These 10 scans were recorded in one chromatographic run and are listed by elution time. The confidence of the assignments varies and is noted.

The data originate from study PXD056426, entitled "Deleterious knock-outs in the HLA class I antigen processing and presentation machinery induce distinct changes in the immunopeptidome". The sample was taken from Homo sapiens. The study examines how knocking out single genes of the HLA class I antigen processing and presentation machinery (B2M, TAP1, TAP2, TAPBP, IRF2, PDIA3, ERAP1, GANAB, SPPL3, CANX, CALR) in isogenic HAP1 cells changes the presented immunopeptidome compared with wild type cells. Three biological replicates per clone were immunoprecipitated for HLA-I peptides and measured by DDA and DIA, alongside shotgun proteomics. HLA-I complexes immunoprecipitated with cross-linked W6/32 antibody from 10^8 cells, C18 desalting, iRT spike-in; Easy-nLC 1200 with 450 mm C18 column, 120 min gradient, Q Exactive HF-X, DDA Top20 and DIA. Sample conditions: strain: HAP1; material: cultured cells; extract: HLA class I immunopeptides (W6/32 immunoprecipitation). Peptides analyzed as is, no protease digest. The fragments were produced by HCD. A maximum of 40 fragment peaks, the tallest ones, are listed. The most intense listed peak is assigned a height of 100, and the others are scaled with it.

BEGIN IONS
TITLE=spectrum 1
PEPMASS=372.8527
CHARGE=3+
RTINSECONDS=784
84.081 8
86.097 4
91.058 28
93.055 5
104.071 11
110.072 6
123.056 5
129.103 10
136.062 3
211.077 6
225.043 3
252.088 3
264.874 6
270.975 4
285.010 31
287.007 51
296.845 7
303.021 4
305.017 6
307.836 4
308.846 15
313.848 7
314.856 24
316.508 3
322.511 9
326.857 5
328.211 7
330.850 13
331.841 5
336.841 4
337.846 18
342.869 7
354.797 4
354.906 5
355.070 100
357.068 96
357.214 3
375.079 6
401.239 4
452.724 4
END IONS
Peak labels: none made
Peptide call: no peptide assigned

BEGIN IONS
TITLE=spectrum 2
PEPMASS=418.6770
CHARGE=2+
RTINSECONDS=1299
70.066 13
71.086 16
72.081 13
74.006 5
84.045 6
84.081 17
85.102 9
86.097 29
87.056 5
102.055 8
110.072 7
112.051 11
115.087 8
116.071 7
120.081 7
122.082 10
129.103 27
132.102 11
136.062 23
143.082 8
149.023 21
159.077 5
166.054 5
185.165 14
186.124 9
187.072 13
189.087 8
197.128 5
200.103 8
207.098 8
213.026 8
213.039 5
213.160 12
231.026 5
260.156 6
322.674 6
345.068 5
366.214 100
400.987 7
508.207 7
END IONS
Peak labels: none made
Peptide call: unidentified

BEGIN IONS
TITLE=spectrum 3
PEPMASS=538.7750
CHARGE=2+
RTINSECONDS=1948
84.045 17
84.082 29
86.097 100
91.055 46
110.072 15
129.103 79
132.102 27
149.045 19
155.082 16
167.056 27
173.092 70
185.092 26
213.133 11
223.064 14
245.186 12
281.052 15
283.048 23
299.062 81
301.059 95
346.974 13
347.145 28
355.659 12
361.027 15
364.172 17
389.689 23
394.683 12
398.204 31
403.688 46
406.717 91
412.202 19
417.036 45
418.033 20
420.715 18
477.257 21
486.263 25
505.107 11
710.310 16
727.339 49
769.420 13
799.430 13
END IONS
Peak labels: none made
Peptide call: no reliable match

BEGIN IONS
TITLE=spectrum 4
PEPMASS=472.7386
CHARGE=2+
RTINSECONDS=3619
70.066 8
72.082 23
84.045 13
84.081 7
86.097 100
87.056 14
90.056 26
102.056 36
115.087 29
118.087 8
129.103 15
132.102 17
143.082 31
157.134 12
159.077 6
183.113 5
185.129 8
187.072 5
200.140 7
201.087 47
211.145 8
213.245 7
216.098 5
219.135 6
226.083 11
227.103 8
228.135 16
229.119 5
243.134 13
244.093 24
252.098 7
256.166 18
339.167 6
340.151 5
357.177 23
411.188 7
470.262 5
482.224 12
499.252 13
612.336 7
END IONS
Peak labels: y1 (90.056), b2 (143.082), b3 (256.166), b5 (499.252), b6 (612.336), y2-H2O (201.087), b5-NH3 (482.224), a2 (115.087), int AI-CO (157.134), int AI (185.129), int NL-CO (200.140), int EN-CO (216.098), int EN-H2O (226.083), int NL (228.135), int IE (243.134), int EN (244.093), int IEN-H2O (339.167), int IEN (357.177), int IENL (470.262), E-H2O immonium (84.045), L/I immonium (86.097), N immonium (87.056), E immonium (102.056)
Peptide call: AAIENLNEA
Reliability: fairly confident, 90%
Mods: none
Calculated monoisotopic mass: 943.4611 Da
Backbone bonds with an ion: 5 of 8
Taxon: Homo sapiens

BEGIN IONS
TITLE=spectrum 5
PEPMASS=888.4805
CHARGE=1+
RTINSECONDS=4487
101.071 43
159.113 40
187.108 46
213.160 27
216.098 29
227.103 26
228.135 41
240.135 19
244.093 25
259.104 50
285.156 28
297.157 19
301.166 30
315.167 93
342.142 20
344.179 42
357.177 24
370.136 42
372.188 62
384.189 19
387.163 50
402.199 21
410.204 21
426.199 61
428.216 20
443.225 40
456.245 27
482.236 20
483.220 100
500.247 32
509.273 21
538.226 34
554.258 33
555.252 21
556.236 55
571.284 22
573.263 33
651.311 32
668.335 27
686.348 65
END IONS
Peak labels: b2 (187.108), b3 (315.167), b4 (402.199), b6 (573.263), b7 (686.348), b4-H2O (384.189), b6-H2O (555.252), b6-NH3 (556.236), b7-H2O (668.335), a2 (159.113), int SGN (259.104), int GNL (285.156), int VQSG (372.188), int QSGN (387.163), Q immonium (101.071)
Peptide call: SVQSGNLAL
Reliability: fairly confident, 90%
Mods: none
Calculated monoisotopic mass: 887.4712 Da
Backbone bonds with an ion: 5 of 8
Taxon: Homo sapiens

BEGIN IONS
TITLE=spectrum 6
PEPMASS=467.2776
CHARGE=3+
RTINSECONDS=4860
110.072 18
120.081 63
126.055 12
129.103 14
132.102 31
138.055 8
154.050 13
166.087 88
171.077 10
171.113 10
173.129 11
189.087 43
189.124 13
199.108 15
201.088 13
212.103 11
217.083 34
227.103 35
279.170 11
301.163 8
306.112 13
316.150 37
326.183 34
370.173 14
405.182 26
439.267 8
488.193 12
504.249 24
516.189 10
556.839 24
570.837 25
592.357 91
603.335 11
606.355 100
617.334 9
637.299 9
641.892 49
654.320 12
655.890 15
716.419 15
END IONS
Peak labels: none made
Peptide call: not identified

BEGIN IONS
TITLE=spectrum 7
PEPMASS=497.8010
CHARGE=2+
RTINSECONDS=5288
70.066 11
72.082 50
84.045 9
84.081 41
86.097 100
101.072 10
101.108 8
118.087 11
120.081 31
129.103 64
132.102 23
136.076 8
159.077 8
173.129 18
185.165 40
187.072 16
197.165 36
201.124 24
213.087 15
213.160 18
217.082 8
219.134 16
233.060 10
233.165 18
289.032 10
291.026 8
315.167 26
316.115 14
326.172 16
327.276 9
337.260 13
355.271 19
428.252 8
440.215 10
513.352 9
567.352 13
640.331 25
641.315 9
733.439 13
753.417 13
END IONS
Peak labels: none made
Peptide call: none found

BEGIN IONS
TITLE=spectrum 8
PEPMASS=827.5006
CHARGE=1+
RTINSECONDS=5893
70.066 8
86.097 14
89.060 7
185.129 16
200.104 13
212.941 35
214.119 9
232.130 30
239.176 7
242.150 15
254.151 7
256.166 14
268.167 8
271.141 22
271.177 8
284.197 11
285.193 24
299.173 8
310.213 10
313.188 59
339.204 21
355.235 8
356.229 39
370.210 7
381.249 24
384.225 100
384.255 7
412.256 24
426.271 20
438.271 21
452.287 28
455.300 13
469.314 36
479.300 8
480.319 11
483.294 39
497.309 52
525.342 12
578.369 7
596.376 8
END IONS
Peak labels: y2 (232.130), b2 (185.129), b3 (242.150), b4 (313.188), b5 (384.225), b6 (497.309), b7 (596.376), y2-H2O (214.119), y4-H2O (426.271), b6-H2O (479.300), b7-H2O (578.369), a4 (285.193), a5 (356.229), a6 (469.314), int GAA (200.104), int AAL (256.166), int ALV (284.197), int AALV (355.235), L/I immonium (86.097)
Peptide call: ALGAALVNV
Reliability: fairly confident, 95%
Mods: none
Calculated monoisotopic mass: 826.4913 Da
Backbone bonds with an ion: 6 of 8
Taxon: Homo sapiens

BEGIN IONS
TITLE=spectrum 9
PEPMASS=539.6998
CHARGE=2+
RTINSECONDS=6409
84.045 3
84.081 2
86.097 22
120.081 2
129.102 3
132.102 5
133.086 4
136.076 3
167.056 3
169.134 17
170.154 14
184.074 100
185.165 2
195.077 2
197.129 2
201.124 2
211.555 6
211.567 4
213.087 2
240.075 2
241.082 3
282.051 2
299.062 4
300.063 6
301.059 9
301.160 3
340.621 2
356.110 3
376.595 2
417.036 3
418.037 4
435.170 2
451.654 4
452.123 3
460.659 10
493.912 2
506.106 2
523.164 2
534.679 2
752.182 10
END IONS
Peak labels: none made
Peptide call: no confident match

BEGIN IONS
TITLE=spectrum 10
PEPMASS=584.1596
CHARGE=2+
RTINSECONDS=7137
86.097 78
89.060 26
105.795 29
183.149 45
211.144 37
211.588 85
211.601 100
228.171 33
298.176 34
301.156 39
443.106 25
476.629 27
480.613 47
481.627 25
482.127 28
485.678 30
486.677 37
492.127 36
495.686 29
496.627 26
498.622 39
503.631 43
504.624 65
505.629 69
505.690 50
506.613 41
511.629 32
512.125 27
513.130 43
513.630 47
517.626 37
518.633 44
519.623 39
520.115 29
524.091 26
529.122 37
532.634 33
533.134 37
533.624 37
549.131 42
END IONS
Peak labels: none made
Peptide call: unassigned